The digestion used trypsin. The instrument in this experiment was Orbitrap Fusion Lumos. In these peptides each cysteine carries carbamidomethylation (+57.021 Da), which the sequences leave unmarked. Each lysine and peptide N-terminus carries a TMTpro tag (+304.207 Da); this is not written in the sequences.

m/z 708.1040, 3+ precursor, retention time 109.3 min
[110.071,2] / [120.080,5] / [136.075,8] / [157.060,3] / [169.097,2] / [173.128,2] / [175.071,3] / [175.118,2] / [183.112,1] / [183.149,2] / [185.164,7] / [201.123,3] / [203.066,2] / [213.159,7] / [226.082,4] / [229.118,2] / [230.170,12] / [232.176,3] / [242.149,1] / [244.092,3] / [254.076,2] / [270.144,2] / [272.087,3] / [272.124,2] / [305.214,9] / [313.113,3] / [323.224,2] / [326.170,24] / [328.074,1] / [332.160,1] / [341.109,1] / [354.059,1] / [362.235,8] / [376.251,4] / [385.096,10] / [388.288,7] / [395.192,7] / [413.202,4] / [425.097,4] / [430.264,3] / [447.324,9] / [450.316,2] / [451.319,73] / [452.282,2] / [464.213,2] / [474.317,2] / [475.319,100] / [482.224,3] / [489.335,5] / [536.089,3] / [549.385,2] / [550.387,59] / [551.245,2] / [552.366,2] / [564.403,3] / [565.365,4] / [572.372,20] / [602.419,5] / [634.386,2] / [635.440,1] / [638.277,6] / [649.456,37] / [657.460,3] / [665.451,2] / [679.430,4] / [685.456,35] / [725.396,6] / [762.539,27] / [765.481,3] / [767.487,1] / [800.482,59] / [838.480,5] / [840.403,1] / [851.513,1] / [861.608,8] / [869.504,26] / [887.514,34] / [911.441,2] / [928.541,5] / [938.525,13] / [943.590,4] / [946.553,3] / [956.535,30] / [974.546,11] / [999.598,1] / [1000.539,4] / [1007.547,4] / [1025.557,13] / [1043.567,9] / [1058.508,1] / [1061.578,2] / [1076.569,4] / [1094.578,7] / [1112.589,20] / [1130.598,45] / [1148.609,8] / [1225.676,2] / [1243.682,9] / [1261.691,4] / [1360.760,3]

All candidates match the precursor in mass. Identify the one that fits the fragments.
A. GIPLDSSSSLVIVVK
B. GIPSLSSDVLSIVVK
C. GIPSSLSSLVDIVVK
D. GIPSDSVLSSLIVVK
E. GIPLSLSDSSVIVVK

Candidate A: GIPLDSSSSLVIVVK. b and y ions with a match: 16 for A, 10 for B, 9 for C, 8 for D and 11 for E.

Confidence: 99%
Fragment annotation: 157.060 is internal SS-H2O, 173.128 is internal SL-CO, 175.071 is internal SS, 183.112 is internal SL-H2O, 185.164 is internal LV-CO, 201.123 is internal SL, 203.066 is internal DS, 213.159 is internal LV, 229.118 is internal LD, 305.214 is whole tag, 326.170 is internal PLD, 362.235 is b1, 413.202 is internal PLDS, 447.324 is a2, 451.319 is y1, 475.319 is b2, 550.387 is y2, 572.372 is b3, 649.456 is y3, 657.460 is a4, 685.456 is b4, 762.539 is y4, 800.482 is b5, 861.608 is y5, 869.504 is b6-H2O, 887.514 is b6, 946.553 is a7, 956.535 is b7-H2O, 974.546 is b7, 1043.567 is b8-H2O, 1061.578 is b8, 1130.598 is b9-H2O, 1148.609 is b9, 1243.682 is b10-H2O, 1261.691 is b10, 1360.760 is b11